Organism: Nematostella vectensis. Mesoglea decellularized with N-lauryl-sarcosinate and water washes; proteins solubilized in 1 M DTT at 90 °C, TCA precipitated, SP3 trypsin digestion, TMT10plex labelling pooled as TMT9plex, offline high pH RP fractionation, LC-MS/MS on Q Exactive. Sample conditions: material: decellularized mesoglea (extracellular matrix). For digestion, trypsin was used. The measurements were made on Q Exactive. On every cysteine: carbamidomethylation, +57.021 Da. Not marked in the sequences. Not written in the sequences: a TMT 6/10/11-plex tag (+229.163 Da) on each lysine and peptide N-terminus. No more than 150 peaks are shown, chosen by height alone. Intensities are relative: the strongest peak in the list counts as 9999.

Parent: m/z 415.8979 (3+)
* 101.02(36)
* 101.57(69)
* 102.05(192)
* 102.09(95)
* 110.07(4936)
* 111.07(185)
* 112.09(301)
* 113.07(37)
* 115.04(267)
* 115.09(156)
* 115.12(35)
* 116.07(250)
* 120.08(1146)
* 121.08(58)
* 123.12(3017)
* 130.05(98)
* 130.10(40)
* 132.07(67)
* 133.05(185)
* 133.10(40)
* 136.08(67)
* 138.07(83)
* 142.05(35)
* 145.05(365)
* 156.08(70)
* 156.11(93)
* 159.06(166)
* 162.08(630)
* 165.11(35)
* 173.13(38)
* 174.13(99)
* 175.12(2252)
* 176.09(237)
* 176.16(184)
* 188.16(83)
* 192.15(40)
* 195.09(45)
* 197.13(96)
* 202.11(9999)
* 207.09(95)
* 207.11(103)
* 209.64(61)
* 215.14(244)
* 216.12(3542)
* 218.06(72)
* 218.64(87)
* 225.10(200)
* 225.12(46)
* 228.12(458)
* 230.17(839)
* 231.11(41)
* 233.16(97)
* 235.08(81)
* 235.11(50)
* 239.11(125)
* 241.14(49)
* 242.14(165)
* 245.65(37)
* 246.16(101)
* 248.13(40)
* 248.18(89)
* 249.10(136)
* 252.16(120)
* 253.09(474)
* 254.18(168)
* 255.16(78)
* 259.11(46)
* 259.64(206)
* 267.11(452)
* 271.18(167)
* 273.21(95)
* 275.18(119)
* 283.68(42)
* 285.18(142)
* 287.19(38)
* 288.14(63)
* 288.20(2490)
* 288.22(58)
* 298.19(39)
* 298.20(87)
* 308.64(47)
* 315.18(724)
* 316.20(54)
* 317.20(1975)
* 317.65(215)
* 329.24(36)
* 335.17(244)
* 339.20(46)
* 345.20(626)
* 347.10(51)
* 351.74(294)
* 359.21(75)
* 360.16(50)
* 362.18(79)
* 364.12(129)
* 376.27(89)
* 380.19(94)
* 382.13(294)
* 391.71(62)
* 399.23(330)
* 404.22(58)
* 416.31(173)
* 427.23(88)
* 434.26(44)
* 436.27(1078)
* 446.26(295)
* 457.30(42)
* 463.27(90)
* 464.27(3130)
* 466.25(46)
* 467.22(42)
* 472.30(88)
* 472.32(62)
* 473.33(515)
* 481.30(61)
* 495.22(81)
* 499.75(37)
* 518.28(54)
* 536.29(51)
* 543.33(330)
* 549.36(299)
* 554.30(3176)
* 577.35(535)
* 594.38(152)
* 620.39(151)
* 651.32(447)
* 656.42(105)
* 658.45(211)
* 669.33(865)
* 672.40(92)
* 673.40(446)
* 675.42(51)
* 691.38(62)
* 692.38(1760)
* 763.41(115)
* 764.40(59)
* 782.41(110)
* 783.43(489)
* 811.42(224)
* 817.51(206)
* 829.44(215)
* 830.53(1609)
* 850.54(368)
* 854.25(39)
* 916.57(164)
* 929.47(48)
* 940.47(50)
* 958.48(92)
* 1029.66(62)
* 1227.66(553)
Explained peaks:
ion	m/z
y1	175.12
y2	288.20
y4	554.30
y5	669.33
y5^2+	335.17
y6	782.41
y6^2+	391.71
y7	929.47
b1	317.20
b2	464.27
b3	577.35
b4	692.38
b5	829.44
b6	958.48
b7^2+	536.29
y2-17	271.18
y3-18	399.23
y5-18	651.32
b2-18	446.26
b5-18	811.42
b6-18	940.47
a2	436.27
a3	549.36
int DH-28	225.10
int HE-28	239.11
int HE-18	249.10
int DH	253.09
int HE	267.11
int HEI-18	362.18
int DHE-18	364.12
int HEI	380.19
int DHE	382.13
int IDHE	495.22
immonium E	102.05
immonium H	110.07
immonium R-17	112.09
immonium F	120.08
tag ion	230.17
immonium F isotope	121.08
Sequence: SFIDHEIR
Posterior probability: 99%
Mods: only the fixed ones | Calculated mass: 1244.6716 Da | Error: +0.2 ppm | Share of listed intensity explained: 47% | Bond coverage: 7 of 7 | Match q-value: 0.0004 | Measured neutral mass: 1244.672 Da